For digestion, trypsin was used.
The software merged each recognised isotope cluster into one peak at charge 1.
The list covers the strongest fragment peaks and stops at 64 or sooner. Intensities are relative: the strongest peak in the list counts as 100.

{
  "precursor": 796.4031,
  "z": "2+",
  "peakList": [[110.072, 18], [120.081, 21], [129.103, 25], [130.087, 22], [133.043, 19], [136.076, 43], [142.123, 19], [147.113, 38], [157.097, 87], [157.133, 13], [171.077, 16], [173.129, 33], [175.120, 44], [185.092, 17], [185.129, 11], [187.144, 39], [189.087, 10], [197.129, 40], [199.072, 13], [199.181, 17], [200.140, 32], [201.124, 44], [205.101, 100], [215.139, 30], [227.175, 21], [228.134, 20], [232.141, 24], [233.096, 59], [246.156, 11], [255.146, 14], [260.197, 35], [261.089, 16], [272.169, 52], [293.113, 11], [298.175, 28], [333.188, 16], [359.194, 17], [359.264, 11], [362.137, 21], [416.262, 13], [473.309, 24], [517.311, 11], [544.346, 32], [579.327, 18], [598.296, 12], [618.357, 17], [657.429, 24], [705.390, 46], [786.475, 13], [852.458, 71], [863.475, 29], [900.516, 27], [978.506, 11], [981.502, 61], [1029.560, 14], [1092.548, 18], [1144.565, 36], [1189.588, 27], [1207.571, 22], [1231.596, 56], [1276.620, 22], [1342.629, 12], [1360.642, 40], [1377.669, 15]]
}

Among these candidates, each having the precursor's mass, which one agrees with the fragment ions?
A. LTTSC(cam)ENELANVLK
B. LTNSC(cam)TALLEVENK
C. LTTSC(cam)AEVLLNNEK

LTTSC(cam)ENELANVLK, candidate A. b and y ions matched to peaks: 13 for A, 3 for B and 6 for C.

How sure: high, 99%
What each peak is:
y1-H2O 129.103
y1-NH3 130.087
immonium C(cam) 133.043
y1 147.113
a2 187.144
b2-H2O 197.129
b2 215.139
y2 260.197
b3-H2O 298.175
y3 359.264
y4 473.309
y5 544.346
y6 657.429
y7 786.475
y8 900.516
y9 1029.560
y10 1189.588
y11 1276.620
y12-NH3 1360.642
y12 1377.669